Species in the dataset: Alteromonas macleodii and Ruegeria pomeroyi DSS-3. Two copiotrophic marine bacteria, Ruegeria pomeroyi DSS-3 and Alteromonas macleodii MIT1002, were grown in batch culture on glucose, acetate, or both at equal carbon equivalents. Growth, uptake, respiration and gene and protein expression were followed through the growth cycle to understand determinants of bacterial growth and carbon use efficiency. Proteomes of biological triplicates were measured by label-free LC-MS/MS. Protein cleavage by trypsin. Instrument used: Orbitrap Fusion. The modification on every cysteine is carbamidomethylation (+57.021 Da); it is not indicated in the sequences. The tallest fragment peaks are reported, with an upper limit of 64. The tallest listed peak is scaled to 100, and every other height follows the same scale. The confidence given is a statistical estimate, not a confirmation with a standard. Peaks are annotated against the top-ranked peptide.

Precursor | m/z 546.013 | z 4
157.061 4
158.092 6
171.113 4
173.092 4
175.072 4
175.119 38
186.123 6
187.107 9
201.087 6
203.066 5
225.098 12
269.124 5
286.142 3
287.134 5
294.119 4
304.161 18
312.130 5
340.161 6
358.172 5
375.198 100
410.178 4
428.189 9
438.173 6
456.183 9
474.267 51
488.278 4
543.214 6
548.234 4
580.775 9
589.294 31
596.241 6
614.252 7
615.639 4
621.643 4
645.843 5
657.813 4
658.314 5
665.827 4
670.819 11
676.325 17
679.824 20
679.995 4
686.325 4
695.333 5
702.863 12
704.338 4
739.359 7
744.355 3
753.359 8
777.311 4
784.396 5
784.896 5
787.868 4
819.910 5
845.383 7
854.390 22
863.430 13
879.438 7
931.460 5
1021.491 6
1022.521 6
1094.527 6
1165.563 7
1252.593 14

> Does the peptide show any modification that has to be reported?
The answer is no.

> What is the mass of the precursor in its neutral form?
From (m/z − 1.00728) × 4 we get 2180.023 Da.

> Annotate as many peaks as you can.
| m/z | ion |
|---|---|
| 175.119 | y1 |
| 304.161 | y2 |
| 375.198 | y3 |
| 474.267 | y4 |
| 589.294 | y5 |
| 676.325 | y6 |
| 1021.491 | y9 |
| 645.843 | y11(2+) |
| 702.863 | y12(2+) |
| 784.396 | y13(2+) |
| 819.910 | y14(2+) |
| 863.430 | y15(2+) |
| 621.643 | y16(3+) |
| 456.183 | b5 |
| 543.214 | b6 |
| 614.252 | b7 |
| 777.311 | b8 |
| 580.775 | b11(2+) |
| 679.824 | b13(2+) |
| 753.359 | b14(2+) |
| 854.390 | b16(2+) |
| 158.092 | y1-NH3 |
| 287.134 | y2-NH3 |
| 358.172 | y3-NH3 |
| 286.142 | y5-H2O(2+) |
| 658.314 | y6-H2O |
| 438.173 | b5-H2O |
| 596.241 | b7-H2O |
| 670.819 | b13-H2O(2+) |
| 744.355 | b14-H2O(2+) |
| 787.868 | b15-H2O(2+) |
| 845.383 | b16-H2O(2+) |
| 428.189 | a5 |
| 157.061 | internal SS-H2O |
| 171.113 | internal VA |
| 173.092 | internal AE-CO |
| 175.072 | internal SS |
| 201.087 | internal AE |
| 203.066 | internal SD |
| 225.098 | internal SH |
| 294.119 | internal SSH-H2O |
| 312.130 | internal SSH |
| 548.234 | internal PTFSD |
| 784.896 | y13(2+) isotope |

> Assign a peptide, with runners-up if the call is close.
GSSSHSAYNLRPTFSDVAER 0.99

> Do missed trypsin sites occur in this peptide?
No site was missed.

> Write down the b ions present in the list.
b5, b6, b7, b8, b11, b13, b14 and b16.